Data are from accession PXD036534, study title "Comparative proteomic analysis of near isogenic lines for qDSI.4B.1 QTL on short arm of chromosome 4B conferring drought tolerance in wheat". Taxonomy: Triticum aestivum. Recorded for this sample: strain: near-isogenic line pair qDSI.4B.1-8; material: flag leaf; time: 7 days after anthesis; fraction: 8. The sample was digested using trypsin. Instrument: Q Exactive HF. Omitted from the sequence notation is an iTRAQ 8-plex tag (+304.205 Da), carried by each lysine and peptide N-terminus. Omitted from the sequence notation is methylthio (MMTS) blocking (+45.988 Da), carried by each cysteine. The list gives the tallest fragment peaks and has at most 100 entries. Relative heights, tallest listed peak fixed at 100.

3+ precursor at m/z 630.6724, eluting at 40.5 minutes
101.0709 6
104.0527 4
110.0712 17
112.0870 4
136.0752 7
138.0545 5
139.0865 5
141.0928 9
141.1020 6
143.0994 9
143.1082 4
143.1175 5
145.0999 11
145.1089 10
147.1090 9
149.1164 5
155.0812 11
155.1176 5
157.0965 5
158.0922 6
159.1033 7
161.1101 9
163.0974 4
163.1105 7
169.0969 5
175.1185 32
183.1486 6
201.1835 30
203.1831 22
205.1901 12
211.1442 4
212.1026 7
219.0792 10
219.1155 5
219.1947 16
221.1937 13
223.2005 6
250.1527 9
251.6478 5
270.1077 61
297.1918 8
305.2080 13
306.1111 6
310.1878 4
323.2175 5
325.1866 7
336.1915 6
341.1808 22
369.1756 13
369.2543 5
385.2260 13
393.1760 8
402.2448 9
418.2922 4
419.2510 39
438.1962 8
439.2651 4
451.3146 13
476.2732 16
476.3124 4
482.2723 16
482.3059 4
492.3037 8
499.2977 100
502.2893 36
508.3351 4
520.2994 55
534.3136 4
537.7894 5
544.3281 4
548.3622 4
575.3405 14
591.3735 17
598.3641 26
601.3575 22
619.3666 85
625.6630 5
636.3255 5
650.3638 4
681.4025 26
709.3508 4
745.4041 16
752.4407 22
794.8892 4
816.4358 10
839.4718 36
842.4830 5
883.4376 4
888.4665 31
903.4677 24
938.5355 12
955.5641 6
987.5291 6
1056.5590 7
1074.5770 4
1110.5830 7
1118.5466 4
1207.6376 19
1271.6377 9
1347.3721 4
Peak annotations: 104.0527 imm. M | 112.0870 imm. R-NH3 | 155.0812 int. PG | 158.0922 y1-NH3 | 175.1185 y1 | 212.1026 int. PGG | 219.0792 int. AM(ox) | 250.1527 y5 2+ | 270.1077 int. PGD | 306.1111 int. SAM(ox) | 325.1866 int. PGGI | 369.1756 int. VPGD | 385.2260 y4-NH3 | 402.2448 y4 | 419.2510 b1 | 482.2723 y5-NH3 | 492.3037 a2 | 499.2977 y5 | 502.2893 b2-H2O | 520.2994 b2 | 591.3735 a3 | 598.3641 y6 | 601.3575 b3-H2O | 619.3666 b3 | 636.3255 y13 2+ | 681.4025 y7-CH4SO | 745.4041 y7 | 752.4407 y8-CH4SO | 816.4358 y8 | 839.4718 y9-CH4SO | 888.4665 b6 | 903.4677 y9 | 938.5355 y10-CH4SO | 987.5291 b7 | 1056.5590 b8-H2O | 1074.5770 b8 | 1110.5830 y12-CH4SO | 1207.6376 y13-CH4SO | 1271.6377 y13
Proposed peptides:
* NTVPGDVSAM(ox)VPGGIR | secure
Theoretical neutral mass: 1888.9984 Da | Intensity explained: 64% | Cleavages seen: 11 of 15 | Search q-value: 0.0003 | Neutral mass: 1888.995 Da | Order not shown by the fragments: P4-D6, G13-I15